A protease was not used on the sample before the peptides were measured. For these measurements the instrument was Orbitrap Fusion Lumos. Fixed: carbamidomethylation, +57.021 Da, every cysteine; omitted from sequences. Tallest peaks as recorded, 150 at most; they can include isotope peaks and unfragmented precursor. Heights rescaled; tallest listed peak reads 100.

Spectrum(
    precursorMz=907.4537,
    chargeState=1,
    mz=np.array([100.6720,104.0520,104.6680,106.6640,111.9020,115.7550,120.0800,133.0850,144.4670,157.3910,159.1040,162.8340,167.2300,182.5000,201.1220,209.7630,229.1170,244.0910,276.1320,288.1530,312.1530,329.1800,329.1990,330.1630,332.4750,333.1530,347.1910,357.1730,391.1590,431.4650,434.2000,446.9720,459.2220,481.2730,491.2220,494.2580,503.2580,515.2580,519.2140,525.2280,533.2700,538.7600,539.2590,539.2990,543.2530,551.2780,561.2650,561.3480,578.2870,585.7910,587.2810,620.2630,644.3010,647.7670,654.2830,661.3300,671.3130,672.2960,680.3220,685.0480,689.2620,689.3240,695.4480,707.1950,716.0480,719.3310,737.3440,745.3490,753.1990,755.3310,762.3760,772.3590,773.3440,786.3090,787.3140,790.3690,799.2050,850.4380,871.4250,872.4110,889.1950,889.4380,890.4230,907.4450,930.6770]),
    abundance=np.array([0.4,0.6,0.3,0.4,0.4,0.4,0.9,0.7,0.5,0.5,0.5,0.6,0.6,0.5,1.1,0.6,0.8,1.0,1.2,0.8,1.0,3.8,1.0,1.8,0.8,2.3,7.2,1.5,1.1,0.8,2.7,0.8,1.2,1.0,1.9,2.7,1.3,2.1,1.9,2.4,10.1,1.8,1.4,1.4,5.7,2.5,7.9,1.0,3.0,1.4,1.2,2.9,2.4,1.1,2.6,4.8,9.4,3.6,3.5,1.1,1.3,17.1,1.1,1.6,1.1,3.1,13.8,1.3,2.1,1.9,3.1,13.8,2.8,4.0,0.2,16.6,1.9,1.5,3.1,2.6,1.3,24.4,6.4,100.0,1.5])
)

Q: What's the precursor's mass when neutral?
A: 906.446 Da, the result of (m/z minus 1.00728) times 1.

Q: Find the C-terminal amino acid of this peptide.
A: Valine (V).

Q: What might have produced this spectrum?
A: GLGEGFQTV (prob. 99%)

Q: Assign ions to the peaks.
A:
| m/z | ion |
|---|---|
| 120.08 | Imm-F |
| 201.12 | y2-18 |
| 244.09 | internal-GEG |
| 276.13 | internal-FQ |
| 329.18 | y3-18 |
| 333.15 | internal-GFQ |
| 347.19 | y3 |
| 357.17 | b4 |
| 391.16 | internal-GEGF |
| 434.20 | internal-GFQT |
| 494.26 | y4 |
| 533.27 | y5-18 |
| 543.25 | b6-18 |
| 551.28 | y5 |
| 561.27 | b6 |
| 661.33 | a7 |
| 671.31 | b7-18 |
| 672.30 | b7-17 |
| 680.32 | y6 |
| 689.32 | b7 |
| 719.33 | y7-18 |
| 737.34 | y7 |
| 762.38 | a8 |
| 772.36 | b8-18 |
| 773.34 | b8-17 |
| 790.37 | b8 |
| 889.44 | parent-18 |
| 890.42 | parent-17 |
| 907.45 | parent |